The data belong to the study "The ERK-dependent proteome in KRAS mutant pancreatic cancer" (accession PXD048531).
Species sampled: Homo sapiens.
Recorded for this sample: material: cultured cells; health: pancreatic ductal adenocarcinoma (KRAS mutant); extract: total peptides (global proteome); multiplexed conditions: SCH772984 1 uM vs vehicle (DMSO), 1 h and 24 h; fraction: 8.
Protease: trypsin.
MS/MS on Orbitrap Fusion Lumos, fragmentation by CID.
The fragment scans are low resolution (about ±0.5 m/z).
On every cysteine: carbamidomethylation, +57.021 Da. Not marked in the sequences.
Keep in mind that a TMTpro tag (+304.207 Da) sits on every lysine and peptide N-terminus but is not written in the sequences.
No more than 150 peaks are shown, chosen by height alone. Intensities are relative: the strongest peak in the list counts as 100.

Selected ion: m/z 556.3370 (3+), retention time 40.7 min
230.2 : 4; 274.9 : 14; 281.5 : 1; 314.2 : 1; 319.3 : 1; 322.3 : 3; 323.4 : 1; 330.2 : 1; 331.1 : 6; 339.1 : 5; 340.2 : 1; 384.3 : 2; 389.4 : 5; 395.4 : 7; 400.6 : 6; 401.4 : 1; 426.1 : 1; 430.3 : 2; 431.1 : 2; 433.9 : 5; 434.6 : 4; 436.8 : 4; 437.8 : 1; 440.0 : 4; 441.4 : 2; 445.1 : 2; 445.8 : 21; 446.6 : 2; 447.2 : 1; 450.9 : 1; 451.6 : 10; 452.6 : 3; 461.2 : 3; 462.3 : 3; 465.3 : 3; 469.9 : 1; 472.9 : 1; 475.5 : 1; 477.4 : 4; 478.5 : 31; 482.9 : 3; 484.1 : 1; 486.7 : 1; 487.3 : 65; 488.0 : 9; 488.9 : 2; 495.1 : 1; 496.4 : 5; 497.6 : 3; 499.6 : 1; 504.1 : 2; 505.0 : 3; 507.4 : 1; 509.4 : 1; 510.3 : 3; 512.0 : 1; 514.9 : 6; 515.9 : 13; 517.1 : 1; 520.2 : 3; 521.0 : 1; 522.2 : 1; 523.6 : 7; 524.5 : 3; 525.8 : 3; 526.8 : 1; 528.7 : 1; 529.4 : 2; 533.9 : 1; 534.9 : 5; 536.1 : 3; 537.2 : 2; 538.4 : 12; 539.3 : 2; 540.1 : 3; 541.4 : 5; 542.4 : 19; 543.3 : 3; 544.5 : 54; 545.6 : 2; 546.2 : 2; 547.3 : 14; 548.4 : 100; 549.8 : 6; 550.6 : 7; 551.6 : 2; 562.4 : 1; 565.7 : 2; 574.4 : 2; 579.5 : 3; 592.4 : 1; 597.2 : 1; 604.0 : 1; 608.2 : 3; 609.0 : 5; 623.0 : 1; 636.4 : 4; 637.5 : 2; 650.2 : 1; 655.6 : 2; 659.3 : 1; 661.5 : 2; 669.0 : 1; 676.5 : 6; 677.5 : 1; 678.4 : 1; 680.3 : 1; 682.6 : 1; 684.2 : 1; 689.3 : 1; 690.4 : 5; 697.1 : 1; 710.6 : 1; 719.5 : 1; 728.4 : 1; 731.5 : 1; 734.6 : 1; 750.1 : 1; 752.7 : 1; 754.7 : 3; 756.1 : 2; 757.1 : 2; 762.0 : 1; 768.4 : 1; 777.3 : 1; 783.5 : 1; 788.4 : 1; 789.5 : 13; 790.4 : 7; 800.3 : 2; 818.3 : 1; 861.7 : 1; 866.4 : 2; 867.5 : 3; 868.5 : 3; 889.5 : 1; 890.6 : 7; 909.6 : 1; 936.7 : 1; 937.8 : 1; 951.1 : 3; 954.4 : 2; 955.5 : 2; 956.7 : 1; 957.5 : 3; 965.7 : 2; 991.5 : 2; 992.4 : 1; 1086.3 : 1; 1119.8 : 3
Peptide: GVTQVTTQPK, probability 0.98
PTMs: only the fixed ones
Molecular formula: C61[13C]14H129N15[15N]4O22
Precursor error: -1.1 ppm
Matched intensity: 44%
Bonds covered: 5 of 9
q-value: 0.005
Protein: mRNA-capping enzyme (RNGTT, O60942)
Organism: Homo sapiens
Precursor neutral mass: 1665.989 Da
Residues whose order the peaks leave open: G1-Q4, P9-K10
Peak labels:
y2 2+: 274.9
b6 2+: 445.8
b7-H2O 2+: 487.3
b7 2+: 496.4
y7-H2O 2+ or b3-H2O: 544.5
y2: 548.4
y3: 676.5
y3 isotope: 677.5
b4: 690.4
b5: 789.5
b5 isotope: 790.4
b6: 890.6